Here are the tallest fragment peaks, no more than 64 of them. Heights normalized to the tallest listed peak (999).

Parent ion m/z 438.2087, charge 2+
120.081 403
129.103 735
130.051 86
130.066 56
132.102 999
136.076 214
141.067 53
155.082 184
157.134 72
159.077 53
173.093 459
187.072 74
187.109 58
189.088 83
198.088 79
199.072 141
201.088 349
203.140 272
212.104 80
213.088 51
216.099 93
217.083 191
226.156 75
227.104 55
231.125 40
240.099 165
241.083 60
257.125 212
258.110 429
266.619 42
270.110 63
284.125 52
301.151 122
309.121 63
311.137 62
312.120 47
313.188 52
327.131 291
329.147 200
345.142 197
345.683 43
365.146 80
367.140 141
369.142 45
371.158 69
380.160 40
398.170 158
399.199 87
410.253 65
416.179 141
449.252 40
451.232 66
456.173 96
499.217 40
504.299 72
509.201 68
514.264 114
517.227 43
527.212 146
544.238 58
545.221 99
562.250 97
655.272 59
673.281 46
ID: AEGASEQAL (leaning); alternatively TAGDAEQAL (doubtful)
More than one sequence is compatible with the scan.
Peak labels for the first candidate:
y1: 132.10
y2: 203.14
b2: 201.09
b3: 258.11
b4: 329.15
b5: 416.18
b6: 545.22
b7: 673.28
y3-H2O: 313.19
b3-H2O: 240.10
b4-H2O: 311.14
b5-H2O: 398.17
b6-H2O: 527.21
b7-H2O: 655.27
a2: 173.09
a4: 301.15
a6: 517.23
AS-H2O internal: 141.07
AS internal: 159.08
EG internal: 187.07
SE-CO internal: 189.09
GAS-H2O internal: 198.09
SE-H2O internal: 199.07
GAS internal: 216.10
SE internal: 217.08
SEQ-H2O internal: 327.13
SEQ internal: 345.14

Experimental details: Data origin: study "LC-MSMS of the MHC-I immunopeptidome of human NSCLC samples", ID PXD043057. The analysed material came from Homo sapiens. Conditions of this sample: material: lung tumor tissue; clinical group: non-small cell lung carcinoma; extract: MHC class I immunoprecipitation (W6/32), eluted peptides. Data were acquired on peptides that had not been treated with a protease. Acquired on orbitrap.